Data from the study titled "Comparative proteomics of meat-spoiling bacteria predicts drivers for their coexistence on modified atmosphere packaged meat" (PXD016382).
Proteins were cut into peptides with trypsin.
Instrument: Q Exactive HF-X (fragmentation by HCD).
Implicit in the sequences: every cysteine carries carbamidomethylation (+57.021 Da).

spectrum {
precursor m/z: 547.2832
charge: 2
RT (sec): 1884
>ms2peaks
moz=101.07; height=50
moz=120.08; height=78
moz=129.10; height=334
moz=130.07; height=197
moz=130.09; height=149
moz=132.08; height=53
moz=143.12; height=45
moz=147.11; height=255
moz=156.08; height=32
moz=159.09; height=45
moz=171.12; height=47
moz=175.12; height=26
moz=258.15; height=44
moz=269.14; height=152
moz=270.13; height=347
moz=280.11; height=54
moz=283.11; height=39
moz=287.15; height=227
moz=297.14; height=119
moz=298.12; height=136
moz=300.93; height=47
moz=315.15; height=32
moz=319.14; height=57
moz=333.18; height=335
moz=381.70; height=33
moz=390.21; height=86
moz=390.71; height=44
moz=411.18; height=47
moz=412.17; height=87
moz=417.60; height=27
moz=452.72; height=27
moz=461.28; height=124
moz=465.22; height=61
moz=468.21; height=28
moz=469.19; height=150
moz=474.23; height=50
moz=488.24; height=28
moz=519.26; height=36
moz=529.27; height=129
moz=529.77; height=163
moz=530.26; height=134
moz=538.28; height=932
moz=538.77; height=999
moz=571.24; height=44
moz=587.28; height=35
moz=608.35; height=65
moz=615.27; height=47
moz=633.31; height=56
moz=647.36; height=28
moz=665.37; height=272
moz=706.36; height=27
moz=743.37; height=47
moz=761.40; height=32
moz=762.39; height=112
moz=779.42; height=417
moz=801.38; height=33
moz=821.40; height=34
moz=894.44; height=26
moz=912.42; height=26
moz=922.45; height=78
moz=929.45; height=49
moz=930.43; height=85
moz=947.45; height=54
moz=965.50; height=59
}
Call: QWNGFKGEK [99%]
Error: +15.2 ppm; Cleavages seen: 7 of 8; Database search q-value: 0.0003; Neutral mass: 1092.552 Da
Peak assignments: {"precursor-NH3^2+": 538.77, "precursor-H2O^2+": 538.28, "y_7": 779.42, "y_3": 333.18, "y_1-H2O": 129.10, "y_6": 665.37, "y_1": 147.11, "a_2": 287.15, "b_4-NH3": 469.19, "y_1-NH3": 130.09, "b_2-NH3": 298.12, "y_4": 461.28, "b_2-H2O": 297.14, "y_7-NH3": 762.39, "b_3-NH3": 412.17, "y_7^2+": 390.21, "b_8-NH3": 930.43, "imm F": 120.08, "y_5": 608.35, "b_8-H2O^2+": 465.22, "y_8": 965.50, "internal-NGF": 319.14, "b_8": 947.45, "a_1": 101.07, "b_8^2+": 474.23, "b_8-H2O": 929.45, "b_6-H2O": 743.37, "b_5-H2O": 615.27, "b_3-H2O": 411.18, "imm W": 159.09, "y_2-H2O": 258.15, "y_7-NH3^2+": 381.70, "b_7-NH3": 801.38, "y_7-H2O": 761.40, "b_2": 315.15, "b_4-H2O": 468.21, "y_6-H2O": 647.36}